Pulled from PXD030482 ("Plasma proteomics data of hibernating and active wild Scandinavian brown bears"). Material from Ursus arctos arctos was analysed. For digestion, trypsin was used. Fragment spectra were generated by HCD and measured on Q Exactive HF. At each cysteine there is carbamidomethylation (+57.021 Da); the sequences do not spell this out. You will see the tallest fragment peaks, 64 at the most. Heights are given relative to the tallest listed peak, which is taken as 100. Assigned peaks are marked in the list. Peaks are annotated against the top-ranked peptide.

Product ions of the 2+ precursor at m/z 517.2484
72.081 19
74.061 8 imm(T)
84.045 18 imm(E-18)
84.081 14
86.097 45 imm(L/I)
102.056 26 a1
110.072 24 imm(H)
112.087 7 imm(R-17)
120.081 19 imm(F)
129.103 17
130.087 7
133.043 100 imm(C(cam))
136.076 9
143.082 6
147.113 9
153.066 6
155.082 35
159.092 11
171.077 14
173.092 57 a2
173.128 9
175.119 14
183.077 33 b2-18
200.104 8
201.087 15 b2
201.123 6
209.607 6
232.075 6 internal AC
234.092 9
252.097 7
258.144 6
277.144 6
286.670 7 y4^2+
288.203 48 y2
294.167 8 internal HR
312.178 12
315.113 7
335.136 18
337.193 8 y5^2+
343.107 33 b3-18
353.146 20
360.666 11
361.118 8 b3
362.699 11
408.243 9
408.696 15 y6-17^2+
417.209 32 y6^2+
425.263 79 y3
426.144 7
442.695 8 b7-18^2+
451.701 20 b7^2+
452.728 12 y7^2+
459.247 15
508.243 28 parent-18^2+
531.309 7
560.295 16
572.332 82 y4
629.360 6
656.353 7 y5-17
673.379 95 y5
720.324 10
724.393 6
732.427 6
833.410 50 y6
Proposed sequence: EACTFHRL
Posterior probability: 0.99
Modifications: only the fixed ones
Calculated mass: 1032.4811 Da
Precursor mass error: +1.1 ppm
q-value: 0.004
Neutral mass: 1032.482 Da
Order taken from the database: none